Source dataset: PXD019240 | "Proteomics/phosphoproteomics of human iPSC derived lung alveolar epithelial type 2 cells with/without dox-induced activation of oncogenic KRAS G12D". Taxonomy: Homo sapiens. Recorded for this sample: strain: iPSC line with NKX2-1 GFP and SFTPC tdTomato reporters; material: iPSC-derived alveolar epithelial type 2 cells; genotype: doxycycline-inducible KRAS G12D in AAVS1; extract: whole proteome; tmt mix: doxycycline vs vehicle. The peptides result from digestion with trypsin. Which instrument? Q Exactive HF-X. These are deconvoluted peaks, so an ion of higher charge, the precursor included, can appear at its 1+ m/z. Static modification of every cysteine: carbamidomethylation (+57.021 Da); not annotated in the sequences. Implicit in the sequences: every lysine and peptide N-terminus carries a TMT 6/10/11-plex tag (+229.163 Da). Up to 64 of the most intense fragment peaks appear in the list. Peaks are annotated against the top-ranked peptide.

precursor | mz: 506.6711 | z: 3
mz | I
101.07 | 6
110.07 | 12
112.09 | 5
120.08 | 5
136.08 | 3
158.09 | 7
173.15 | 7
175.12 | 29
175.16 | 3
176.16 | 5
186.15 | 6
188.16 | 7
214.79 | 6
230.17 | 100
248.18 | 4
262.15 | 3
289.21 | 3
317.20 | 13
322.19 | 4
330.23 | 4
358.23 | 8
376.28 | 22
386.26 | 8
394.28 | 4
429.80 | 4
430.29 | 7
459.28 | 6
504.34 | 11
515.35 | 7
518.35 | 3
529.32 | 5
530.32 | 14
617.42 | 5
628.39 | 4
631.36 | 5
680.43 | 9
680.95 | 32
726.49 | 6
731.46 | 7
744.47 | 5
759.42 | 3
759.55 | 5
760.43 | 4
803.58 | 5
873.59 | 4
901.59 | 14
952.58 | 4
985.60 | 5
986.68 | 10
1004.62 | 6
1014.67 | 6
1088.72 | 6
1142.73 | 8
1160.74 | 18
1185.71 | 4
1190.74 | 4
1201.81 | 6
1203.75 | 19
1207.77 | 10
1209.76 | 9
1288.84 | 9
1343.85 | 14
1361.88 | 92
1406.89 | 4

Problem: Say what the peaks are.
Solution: {"y1 +K": 376.28, "y2 +Q": 504.34, "y3 +I": 617.42, "y4 +N": 731.46, "y5 +K": 1088.72, "y6 +I": 1201.81, "b1 +S": 317.20, "b2 +I": 430.29, "b3²⁺ +K": 394.28, "b4 +N": 901.59, "b5 +I": 1014.67, "b6 +Q": 1142.73, "a1": 289.21, "a3": 759.55, "a4": 873.59, "a5": 986.68, "immonium Q": 101.07, "intact tag": 230.17}

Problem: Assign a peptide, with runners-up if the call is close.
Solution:
  SIKNIQK 0.99

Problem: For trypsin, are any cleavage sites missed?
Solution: 1 altogether: after K3.

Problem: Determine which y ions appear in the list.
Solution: y1, y2, y3, y4, y5 and y6.

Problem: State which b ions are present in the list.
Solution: b1, b2, b3, b4, b5 and b6.

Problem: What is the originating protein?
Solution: ATP synthase F(1) complex subunit gamma, mitochondrial (ATP5F1C, P36542), residues 37 to 43.